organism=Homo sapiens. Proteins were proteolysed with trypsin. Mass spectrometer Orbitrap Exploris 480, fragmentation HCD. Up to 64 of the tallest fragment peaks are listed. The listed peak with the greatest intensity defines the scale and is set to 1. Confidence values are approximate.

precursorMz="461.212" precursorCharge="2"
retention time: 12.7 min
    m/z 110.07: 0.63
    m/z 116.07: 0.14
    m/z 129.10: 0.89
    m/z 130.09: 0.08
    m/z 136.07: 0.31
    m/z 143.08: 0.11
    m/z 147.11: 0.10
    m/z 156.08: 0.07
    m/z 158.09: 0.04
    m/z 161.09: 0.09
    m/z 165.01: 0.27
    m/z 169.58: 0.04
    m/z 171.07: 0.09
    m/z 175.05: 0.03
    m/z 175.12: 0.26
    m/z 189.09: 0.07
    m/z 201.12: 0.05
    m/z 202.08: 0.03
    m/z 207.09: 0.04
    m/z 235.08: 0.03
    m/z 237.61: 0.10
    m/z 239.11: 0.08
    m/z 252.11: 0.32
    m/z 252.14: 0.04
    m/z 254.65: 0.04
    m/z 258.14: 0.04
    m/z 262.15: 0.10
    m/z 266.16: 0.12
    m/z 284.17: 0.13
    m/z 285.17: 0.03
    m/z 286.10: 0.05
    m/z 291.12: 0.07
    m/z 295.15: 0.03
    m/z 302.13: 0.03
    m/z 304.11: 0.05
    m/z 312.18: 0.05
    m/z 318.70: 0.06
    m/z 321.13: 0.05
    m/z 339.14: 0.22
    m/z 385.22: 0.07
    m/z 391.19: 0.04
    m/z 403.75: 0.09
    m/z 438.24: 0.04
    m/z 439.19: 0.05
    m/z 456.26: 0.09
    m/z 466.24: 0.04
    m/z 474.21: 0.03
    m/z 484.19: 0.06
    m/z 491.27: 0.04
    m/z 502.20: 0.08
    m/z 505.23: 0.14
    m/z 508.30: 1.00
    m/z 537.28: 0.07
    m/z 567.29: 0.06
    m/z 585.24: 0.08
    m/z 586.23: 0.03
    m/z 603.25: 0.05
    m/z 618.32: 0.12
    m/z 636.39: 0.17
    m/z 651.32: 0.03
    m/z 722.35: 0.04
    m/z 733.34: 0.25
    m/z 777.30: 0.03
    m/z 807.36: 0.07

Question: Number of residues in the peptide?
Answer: Length: 8 residues.

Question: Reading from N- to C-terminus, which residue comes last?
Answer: Arginine, R.

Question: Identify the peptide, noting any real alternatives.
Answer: STDLNESR
Reliability: fairly high

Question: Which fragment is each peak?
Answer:
y1	175.12
y2	262.15
y3	391.19
y4	505.23
y5	618.32
y6	733.34
b2	189.09
b3	304.11
y1-NH3	158.09
b2-H2O	171.07
b3-H2O	286.10
a2	161.09

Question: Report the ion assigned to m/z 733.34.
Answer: The ion observed at m/z 733.34 is y6. It represents the last 6 residues (DLNESR), charge 1+.

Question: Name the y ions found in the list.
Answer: y1, y2, y3, y4, y5 and y6.

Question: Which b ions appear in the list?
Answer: b2 and b3.

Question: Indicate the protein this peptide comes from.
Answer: Patatin-like phospholipase domain-containing protein 6 (PNPLA6, Q8IY17), residues 1272 to 1279.